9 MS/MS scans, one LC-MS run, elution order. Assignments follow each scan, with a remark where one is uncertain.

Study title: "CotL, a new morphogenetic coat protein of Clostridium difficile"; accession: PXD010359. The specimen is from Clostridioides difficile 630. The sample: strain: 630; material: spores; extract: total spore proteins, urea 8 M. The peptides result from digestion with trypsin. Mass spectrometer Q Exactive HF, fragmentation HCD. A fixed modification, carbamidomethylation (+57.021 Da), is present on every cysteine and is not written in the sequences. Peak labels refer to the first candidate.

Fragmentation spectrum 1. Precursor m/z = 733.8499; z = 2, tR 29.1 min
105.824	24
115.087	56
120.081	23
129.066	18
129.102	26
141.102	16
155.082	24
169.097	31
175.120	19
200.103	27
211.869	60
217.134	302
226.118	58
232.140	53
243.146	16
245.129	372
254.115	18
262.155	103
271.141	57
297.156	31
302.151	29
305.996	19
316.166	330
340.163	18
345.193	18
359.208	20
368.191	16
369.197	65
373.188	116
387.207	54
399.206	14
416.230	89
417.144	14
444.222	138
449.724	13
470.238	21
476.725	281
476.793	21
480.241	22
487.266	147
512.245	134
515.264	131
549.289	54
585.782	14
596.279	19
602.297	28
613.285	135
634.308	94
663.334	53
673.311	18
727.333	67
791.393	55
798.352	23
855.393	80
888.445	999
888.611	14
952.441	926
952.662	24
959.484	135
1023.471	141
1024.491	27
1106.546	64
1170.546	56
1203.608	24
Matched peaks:
175.12 y1 +R
232.14 y2 +G
369.20 y3 +H
613.29 y5 +PM[Oxidation]
727.33 y6 +N
798.35 y7 +A
855.39 y8 +G
952.44 y9 +P
476.73 y9²⁺
1023.47 y10 +A
512.25 y10²⁺
1170.55 y11 +F
585.78 y11²⁺
634.31 y12²⁺ +P
129.07 b2 +AG
200.10 b3 +A
297.16 b4 +P
444.22 b5 +F
515.26 b6 +A
549.29 y5-CH4SO
663.33 y6-CH4SO
791.39 y8-CH4SO
888.45 y9-CH4SO
959.48 y10-CH4SO
480.24 y10-CH4SO²⁺
1106.55 y11-CH4SO
1203.61 y12-CH4SO
416.23 a5
487.27 a6
141.10 internal-AP-CO
155.08 internal-PG
169.10 internal-AP
217.13 internal-PF-CO
226.12 internal-GAP
245.13 internal-PF
316.17 internal-APF
340.16 internal-PGAN
373.19 internal-GAPF
470.24 internal-PFAPG
120.08 imm F
Candidate: AGAPFAPGANPM[Oxidation]HGR (confident)
PTMs: oxidation on M12 | Formula: C63H95N21O18S | Calculated mass: 1465.6885 Da

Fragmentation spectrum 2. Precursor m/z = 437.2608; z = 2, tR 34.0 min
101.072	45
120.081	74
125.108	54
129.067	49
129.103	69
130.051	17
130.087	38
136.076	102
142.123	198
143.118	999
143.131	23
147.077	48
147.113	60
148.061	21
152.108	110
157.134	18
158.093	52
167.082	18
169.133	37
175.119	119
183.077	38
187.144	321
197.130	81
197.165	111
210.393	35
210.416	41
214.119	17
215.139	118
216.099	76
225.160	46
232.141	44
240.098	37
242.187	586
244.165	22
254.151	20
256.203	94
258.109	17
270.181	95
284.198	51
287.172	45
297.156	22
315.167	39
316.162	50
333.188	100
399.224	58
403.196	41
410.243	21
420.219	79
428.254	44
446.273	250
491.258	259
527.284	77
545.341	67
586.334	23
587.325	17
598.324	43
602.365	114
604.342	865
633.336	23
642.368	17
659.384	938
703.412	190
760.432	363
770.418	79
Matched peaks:
175.12 y1 +R
232.14 y2 +G
333.19 y3 +T
446.27 y4 +L
545.34 y5 +V
602.37 y6 +G
659.38 y7 +G
760.43 y8 +T
215.14 b2 +LT
428.25 b5 +GGV
158.09 y1-NH3
316.16 y3-NH3
197.13 b2-H2O
254.15 b3-H2O
410.24 b5-H2O
187.14 a2
244.17 a3
214.12 internal-GGV
216.10 internal-TGG
270.18 internal-GVL
315.17 internal-TGGV
Candidate: LTGGVLTGR (confident)
PTMs: none | Formula: C37H68N12O12 | Calculated mass: 872.5080 Da

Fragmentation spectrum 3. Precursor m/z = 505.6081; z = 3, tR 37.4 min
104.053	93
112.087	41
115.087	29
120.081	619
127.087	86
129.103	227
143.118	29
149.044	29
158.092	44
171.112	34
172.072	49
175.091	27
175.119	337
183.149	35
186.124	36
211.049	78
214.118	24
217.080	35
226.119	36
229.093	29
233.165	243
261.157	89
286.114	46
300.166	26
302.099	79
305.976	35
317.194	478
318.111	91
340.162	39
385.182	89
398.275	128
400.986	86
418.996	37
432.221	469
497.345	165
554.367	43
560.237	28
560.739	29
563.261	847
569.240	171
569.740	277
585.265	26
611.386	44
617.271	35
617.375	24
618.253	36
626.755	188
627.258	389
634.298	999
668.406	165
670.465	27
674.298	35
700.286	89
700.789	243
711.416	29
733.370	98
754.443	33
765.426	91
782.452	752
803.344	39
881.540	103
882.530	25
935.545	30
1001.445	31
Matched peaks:
175.12 y1 +R
317.19 y3 +AA
432.22 y4 +D
563.26 y5 +M
634.30 y6 +A
733.37 y7 +V
398.28 b4
497.35 b5 +V
554.37 b6 +G
611.39 b7 +G
668.41 b8 +G
782.45 b9 +N
158.09 y1-NH3
300.17 y3-NH3
617.27 y6-NH3
1001.45 y11-NH3
765.43 b9-NH3
143.12 internal-VA-CO
171.11 internal-VA
172.07 internal-GN
186.12 internal-NV-CO
214.12 internal-NV
229.09 internal-GGN
286.11 internal-GGGN
318.11 internal-AMD
104.05 imm M
112.09 imm R-NH3
Candidate: KVAVVGGGNVAMDAAR (confident)
PTMs: none | Formula: C63H111N21O20S | Calculated mass: 1513.8035 Da

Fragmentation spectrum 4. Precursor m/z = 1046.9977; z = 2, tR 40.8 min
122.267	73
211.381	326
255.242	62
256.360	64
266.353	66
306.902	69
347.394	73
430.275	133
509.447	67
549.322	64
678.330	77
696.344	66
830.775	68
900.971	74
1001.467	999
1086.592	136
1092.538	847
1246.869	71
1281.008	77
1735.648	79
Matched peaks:
430.28 y4
1092.54 y10
1001.47 b9
Candidate: GSQRVETQDPEGTYDALAR (tentative)

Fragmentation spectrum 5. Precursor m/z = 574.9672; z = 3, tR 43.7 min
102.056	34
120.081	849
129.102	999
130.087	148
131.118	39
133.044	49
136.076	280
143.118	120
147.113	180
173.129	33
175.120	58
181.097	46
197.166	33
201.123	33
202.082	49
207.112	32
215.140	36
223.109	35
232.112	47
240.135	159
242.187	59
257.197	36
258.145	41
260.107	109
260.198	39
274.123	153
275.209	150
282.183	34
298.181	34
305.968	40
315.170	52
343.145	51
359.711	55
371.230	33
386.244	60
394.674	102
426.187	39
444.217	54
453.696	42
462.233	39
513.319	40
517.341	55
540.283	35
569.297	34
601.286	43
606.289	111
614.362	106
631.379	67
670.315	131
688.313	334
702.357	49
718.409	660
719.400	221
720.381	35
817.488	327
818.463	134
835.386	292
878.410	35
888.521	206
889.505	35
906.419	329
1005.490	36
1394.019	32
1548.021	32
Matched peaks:
147.11 y1 +K
275.21 y2 +K
517.34 y4 +LE
631.38 y5 +N
718.41 y6 +S
359.71 y6²⁺
817.49 y7 +V
888.52 y8 +A
242.19 b2 +KI
601.29 b5 +DED
688.31 b6 +S
835.39 b7 +F
906.42 b8 +A
1005.49 b9 +V
129.10 y1-H2O
130.09 y1-NH3
257.20 y2-H2O
386.24 y3-H2O
614.36 y5-NH3
670.32 b6-H2O
569.30 precursor-NH3³⁺
202.08 internal-SN
240.14 internal-EK-H2O
258.15 internal-EK
315.17 internal-SNL
371.23 internal-LEK
102.06 imm E
120.08 imm F
Candidate: KIDEDSFAVSNLEKK (confident)
PTMs: none | Formula: C75H123N19O27 | Calculated mass: 1721.8836 Da

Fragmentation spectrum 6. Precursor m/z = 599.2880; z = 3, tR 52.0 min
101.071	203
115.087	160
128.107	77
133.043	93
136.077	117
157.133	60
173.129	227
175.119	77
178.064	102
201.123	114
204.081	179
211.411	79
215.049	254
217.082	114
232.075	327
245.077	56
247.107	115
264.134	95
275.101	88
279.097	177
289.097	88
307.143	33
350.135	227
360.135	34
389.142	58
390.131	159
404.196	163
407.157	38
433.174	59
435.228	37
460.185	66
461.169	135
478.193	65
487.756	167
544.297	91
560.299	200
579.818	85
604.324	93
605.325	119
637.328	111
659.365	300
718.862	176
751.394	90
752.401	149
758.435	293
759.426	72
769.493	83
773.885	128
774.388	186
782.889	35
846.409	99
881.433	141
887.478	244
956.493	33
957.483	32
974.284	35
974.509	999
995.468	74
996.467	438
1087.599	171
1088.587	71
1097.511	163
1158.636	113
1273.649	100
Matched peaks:
307.14 y2 +CK
404.20 y3 +P
560.30 y4 +R
659.37 y5 +V
758.44 y6 +V
887.48 y7 +E
974.51 y8 +S
487.76 y8²⁺
1087.60 y9 +I
544.30 y9²⁺
1158.64 y10 +A
579.82 y10²⁺
1273.65 y11 +D
637.33 y11²⁺
718.86 y12²⁺ +Y
782.89 y13²⁺ +Q
232.08 b2 +AC
360.14 b3 +Q
435.23 y7-H2O²⁺
956.49 y8-H2O
957.48 y8-NH3
773.89 y13-H2O²⁺
774.39 y13-NH3²⁺
204.08 a2
173.13 internal-IS-CO
201.12 internal-IS
217.08 internal-SE
279.10 internal-YD
289.10 internal-CQ
350.14 internal-YDA
407.16 internal-QYD
478.19 internal-QYDA
101.07 imm Q
133.04 imm C(cam)
136.08 imm Y
Candidate: ACQYDAISEVVRPCK (confident)
PTMs: only the fixed ones | Formula: C75H122N22O25S2 | Calculated mass: 1794.8393 Da

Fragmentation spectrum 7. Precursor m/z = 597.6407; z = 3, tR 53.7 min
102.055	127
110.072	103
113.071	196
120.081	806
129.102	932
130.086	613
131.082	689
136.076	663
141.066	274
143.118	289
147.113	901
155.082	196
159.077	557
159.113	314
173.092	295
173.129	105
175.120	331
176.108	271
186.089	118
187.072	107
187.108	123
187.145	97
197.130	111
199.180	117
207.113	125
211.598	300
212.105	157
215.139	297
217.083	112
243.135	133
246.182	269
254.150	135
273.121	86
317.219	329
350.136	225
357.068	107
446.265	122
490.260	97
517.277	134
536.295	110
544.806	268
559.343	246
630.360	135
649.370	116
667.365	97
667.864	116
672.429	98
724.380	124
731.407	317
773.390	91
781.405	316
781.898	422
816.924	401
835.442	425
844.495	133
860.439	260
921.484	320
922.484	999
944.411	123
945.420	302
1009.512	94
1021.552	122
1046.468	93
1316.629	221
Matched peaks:
147.11 y1 +K
246.18 y2 +V
317.22 y3 +A
159.11 y3²⁺
446.27 y4 +E
559.34 y5 +I
672.43 y6 +L
667.37 y11²⁺
724.38 y12²⁺ +N
781.41 y13²⁺ +N
816.92 y14²⁺ +A
860.44 y15²⁺ +S
159.08 b2 +AS
129.10 y1-H2O
130.09 y1-NH3
141.07 b2-H2O
212.11 b3-H2O
131.08 a2
273.12 internal-SAN
102.06 imm E
120.08 imm F
667.86 y11²⁺ M+1
Candidate: ASANNFDRNELIEAVK (confident)
PTMs: none | Formula: C76H123N23O27 | Calculated mass: 1789.8959 Da

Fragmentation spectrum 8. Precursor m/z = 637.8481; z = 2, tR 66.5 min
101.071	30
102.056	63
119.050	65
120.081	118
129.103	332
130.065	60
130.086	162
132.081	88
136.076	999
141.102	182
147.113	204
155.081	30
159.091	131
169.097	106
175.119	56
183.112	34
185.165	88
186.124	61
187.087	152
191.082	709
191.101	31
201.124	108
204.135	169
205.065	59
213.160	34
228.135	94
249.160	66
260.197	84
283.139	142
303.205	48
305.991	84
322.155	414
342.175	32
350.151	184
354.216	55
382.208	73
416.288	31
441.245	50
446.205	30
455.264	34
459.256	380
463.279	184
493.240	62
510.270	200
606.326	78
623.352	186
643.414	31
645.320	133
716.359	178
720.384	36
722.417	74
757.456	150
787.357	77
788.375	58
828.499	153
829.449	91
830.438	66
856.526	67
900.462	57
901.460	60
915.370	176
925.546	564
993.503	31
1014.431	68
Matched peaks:
147.11 y1 +K
204.14 y2 +G
303.21 y3 +V
416.29 y4 +I
643.41 y6 +VQ
757.46 y7 +N
828.50 y8 +A
925.55 y9 +P
463.28 y9²⁺
350.15 b2 +YW
129.10 y1-H2O
130.09 y1-NH3
186.12 y2-H2O
322.16 a2
283.14 internal-PAN
342.18 internal-NVQ
382.21 internal-PANV
455.26 internal-NVQI
510.27 internal-PANVQ
623.35 internal-PANVQI
101.07 imm Q
136.08 imm Y
159.09 imm W
Candidate: YWPANVQIVGK (confident)
PTMs: none | Formula: C61H91N15O15 | Calculated mass: 1273.6819 Da

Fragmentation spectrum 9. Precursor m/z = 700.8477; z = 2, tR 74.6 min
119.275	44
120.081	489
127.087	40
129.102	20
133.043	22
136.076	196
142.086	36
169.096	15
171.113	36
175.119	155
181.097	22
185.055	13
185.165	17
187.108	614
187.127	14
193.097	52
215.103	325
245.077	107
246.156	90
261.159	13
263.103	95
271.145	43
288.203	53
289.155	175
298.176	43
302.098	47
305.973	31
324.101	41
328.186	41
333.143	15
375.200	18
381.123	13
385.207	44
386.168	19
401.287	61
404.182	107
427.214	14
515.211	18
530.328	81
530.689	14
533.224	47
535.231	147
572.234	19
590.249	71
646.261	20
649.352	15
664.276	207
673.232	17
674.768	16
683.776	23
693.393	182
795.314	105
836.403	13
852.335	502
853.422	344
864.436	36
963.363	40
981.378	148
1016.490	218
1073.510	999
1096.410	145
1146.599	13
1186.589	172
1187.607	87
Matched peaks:
175.12 y1 +R
288.20 y2 +I
401.29 y3 +I
530.33 y4 +E
693.39 y5 +Y
853.42 y6 +C
427.21 y6²⁺
1016.49 y7 +Y
1073.51 y8 +G
1186.59 y9 +I
215.10 b2 +DV
328.19 b3 +I
385.21 b4 +G
836.40 y6-NH3
187.11 a2
171.11 internal-IG
324.10 internal-YC
381.12 internal-GYC
133.04 imm C(cam)
136.08 imm Y
Candidate: DVIGYCYEIIR (confident)
PTMs: only the fixed ones | Formula: C63H97N15O19S | Calculated mass: 1399.6806 Da